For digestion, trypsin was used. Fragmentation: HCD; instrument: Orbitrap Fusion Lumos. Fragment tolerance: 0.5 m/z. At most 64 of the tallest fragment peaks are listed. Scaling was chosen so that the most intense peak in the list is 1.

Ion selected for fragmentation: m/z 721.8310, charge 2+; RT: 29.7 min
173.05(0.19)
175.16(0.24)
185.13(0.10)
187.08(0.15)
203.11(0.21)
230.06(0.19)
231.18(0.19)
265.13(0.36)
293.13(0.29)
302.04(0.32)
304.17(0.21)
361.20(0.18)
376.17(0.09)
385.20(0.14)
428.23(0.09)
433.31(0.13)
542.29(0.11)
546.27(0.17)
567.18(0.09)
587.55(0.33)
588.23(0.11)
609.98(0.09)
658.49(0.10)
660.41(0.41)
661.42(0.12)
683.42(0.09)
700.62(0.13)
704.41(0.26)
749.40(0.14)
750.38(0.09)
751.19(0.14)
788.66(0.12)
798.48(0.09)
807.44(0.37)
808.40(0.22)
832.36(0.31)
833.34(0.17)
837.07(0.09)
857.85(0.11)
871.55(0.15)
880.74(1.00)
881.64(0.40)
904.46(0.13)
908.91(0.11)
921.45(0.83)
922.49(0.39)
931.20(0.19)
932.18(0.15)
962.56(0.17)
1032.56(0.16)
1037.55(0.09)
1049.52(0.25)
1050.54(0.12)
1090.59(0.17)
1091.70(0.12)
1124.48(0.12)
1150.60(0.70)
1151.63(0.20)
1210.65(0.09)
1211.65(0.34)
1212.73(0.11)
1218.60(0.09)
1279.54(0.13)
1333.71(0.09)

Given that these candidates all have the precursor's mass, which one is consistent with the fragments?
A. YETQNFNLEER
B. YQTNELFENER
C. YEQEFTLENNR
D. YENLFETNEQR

A: YETQNFNLEER.

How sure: 99%
Fragment assignments:
  175.16 y_1
  265.13 a_2
  293.13 b_2
  304.17 y_2
  376.17 b_3-H2O
  433.31 y_3
  546.27 y_4
  660.41 y_5
  661.42 y_5 M+1
  807.44 y_6
  808.40 y_6 M+1
  904.46 y_7-NH3
  921.45 y_7
  922.49 y_7 M+1
  1049.52 y_8
  1050.54 y_8 M+1
  1150.60 y_9
  1151.63 y_9 M+1
  1279.54 y_10